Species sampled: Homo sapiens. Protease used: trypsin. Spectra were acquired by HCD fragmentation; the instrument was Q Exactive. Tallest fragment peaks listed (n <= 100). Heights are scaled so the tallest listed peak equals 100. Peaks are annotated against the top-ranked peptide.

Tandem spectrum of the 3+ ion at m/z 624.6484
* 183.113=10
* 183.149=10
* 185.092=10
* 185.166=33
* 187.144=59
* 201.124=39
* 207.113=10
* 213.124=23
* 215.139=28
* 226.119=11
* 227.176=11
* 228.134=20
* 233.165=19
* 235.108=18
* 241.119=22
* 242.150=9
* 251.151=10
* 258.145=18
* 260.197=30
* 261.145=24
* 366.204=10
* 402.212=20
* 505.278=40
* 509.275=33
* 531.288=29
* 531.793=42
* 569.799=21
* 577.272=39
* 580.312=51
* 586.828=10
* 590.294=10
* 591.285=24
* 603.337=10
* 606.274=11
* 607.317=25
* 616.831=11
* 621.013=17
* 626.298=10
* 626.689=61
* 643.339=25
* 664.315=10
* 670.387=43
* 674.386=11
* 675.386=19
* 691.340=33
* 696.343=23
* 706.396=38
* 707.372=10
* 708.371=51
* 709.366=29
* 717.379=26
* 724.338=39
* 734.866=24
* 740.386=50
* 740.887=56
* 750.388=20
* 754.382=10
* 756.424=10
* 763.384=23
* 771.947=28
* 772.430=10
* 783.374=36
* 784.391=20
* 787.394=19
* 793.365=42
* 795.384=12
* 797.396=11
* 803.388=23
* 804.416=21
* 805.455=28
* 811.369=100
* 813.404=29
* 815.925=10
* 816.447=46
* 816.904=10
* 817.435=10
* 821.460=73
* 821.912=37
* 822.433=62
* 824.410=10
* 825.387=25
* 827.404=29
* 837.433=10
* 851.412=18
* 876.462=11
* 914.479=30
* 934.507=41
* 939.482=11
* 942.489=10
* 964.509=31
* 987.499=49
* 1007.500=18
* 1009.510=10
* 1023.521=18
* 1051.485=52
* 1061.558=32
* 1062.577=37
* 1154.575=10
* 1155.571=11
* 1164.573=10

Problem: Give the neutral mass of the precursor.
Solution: Evaluating 3 × (m/z − 1.00728) gives 1870.923 Da.

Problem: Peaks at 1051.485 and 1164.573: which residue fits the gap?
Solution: A residue mass of 113.084, that of leucine or isoleucine (L/I), matches the observed gap of 113.088.

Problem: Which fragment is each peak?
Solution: 509.275 = y4+ | 580.312 = y5+ | 708.371 = y6+ | 821.460 = y7+ | 964.509 = y8+ | 1061.558 = y9+ | 531.288 = y9++ | 577.272 = b5+ | 724.338 = b6+ | 811.369 = b7+ | 1051.485 = b9+ | 1164.573 = b10+ | 258.145 = y2-NH3+ | 691.340 = y6-NH3+ | 804.416 = y7-NH3+ | 793.365 = b7-H2O+

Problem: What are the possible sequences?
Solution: RFGSEFSPE(me)LQASFQK - strong

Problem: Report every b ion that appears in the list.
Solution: b5, b6, b7, b9 and b10.

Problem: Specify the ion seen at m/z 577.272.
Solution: That's b5+ at m/z 577.272, in other words the first 5 residues (RFGSE), charge 1+.